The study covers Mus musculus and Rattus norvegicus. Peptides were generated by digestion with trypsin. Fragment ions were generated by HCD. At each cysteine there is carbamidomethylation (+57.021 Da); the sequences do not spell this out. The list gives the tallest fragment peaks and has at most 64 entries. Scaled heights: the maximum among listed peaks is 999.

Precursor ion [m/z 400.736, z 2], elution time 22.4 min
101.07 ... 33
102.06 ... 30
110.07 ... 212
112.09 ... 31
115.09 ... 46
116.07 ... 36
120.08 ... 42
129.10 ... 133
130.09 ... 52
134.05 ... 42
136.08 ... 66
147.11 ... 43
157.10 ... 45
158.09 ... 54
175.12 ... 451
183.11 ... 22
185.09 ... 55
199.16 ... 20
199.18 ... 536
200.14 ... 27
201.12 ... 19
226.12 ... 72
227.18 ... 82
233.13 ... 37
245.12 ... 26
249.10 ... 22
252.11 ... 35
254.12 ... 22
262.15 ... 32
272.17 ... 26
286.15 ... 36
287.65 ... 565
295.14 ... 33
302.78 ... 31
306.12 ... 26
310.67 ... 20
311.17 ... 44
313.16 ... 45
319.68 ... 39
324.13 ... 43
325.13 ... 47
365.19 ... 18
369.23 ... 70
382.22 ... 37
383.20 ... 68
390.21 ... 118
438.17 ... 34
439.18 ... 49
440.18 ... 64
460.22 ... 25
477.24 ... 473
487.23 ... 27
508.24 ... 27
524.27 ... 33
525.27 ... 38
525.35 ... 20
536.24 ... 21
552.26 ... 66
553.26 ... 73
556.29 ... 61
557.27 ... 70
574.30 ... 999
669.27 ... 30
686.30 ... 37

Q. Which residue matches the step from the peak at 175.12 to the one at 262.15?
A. Observed 87.03, residue mass 87.03, matched to serine (S).

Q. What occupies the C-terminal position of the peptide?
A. Arginine (R).

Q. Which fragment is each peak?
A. {"y1 +R": 175.12, "y2 +S": 262.15, "y3 +Q": 390.21, "y4 +S": 477.24, "y5 +P": 574.30, "y5++": 287.65, "b2 +LL": 227.18, "y1-NH3": 158.09, "y2-NH3": 245.12, "y4-NH3": 460.22, "y5-H2O": 556.29, "y5-NH3": 557.27, "a2": 199.18, "PS-CO internal": 157.10, "PS internal": 185.09, "Q immonium": 101.07, "R-NH3 immonium": 112.09}

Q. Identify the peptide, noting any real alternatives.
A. LLPSQSR, 99%

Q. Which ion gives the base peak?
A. m/z 574.30: y5, the last 5 residues (PSQSR), charge 1+.